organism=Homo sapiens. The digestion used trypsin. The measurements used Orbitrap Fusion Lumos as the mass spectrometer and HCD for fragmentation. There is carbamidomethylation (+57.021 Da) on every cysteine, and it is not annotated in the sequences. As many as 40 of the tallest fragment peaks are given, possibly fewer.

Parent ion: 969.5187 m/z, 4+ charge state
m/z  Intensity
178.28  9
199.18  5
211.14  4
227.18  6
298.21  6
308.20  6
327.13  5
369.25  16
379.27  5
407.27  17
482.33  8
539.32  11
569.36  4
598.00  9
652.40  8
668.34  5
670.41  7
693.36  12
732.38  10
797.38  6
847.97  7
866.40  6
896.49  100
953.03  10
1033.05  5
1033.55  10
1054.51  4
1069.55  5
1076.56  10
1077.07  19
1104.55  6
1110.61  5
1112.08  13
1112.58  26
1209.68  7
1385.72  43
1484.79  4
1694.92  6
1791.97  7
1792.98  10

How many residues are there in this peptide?
Length: 37 residues.

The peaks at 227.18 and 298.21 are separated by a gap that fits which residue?
The two peaks differ by 71.03; this matches alanine (A), residue mass 71.04.

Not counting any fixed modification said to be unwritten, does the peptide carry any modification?
Modifications to report: none.

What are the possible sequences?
{"LIAALSTPSQQVQESVASCLPPLVPAIKEDAGGMIQR": "99%"}

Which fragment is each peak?
896.49 -> y(17)++, 1385.72 -> y(13), 1112.58 -> y(21)++ M+1, 1077.07 -> y(20)++ M+1, 407.27 -> internal PPLV, 369.25 -> b(4), 1112.08 -> y(21)++, 693.36 -> y(13)++, 539.32 -> internal PAIKE, 1792.98 -> y(17) M+1, 1076.56 -> y(20)++, 1033.55 -> y(19)++ M+1, 732.38 -> y(7), 953.03 -> y(18)++, 598.00 -> y(17)+++, 482.33 -> b(5), 652.40 -> b(7)-H2O, 1791.97 -> y(17), 847.97 -> y(16)++, 670.41 -> b(7), 1209.68 -> b(12), 298.21 -> b(3), 1104.55 -> y(10), 308.20 -> internal LPP, 1694.92 -> y(16), 227.18 -> b(2), 1033.05 -> y(19)++, 1110.61 -> b(11), 199.18 -> a(2), 668.34 -> internal PSQQVQ, 211.14 -> internal LP, 1484.79 -> y(14), 569.36 -> b(6)

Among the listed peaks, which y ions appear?
y7, y10, y13, y14, y16, y17, y18, y19, y20 and y21.

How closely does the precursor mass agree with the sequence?
m/z calculated: 969.5156. Resulting error: +3.2 ppm.

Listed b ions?
b2, b3, b4, b5, b6, b7, b11 and b12.